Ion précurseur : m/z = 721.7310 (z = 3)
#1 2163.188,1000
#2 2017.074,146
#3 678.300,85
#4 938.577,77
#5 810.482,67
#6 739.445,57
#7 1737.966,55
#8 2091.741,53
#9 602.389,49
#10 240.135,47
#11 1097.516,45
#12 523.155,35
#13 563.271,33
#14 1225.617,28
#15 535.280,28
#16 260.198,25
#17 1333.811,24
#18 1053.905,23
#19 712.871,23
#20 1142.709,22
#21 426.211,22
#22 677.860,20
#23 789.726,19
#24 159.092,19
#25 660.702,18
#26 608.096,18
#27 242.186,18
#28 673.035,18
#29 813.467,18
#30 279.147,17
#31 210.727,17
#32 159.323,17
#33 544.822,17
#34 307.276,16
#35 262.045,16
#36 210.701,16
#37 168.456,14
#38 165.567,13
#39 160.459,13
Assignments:
260.20: y2
602.39: y6
739.45: y7
810.48: y8
938.58: y9
1737.97: y15
240.14: b2
426.21: b3
563.27: b4
678.30: b5
1097.52: b8
1225.62: b9
712.87: b11^2
2017.07: b17
242.19: y2-H2O
535.28: a4
2163.19: precursor
159.09: Imm-W
Rank 1: [Gln->pyro-Glu]-QKWHDKQYKKAHLGTALK (prob. 99%)
Formula: C100H155N29O25 | Calculated mass: 2162.1749 Da | Error: -1.7 ppm | Share of listed intensity explained: 81% | Bonds covered: 11 of 17 | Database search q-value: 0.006 | Organism: Homo sapiens

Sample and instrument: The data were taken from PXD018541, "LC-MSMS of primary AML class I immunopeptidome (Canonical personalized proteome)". Source organism: Homo sapiens. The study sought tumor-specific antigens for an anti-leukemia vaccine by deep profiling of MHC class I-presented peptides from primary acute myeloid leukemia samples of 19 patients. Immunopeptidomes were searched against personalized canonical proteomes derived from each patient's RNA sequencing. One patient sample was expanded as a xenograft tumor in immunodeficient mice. Sample conditions: material: leukemic blasts; clinical group: acute myeloid leukemia; extract: MHC class I peptides. Sample preparation did not include digestion with a protease. What were the spectra measured on? Q Exactive HF.